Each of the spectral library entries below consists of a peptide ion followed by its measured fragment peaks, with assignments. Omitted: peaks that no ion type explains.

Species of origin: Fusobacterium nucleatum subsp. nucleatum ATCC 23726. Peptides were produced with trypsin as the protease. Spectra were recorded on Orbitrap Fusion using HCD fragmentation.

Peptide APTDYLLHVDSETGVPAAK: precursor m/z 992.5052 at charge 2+
169.0972/21 "b2"
218.1502/29 "y2"
240.1346/21 "PAA internal"
289.1877/12 "y3"
314.1354/16 "PTD internal"
385.1722/9 "b4"
386.2407/100 "y4"
661.3164/10 "b6"
911.4649/13 "b8"
974.4798/10 "y10"
1210.6078/11 "y12"
1598.7736/11 "b15"
P(correct): 0.99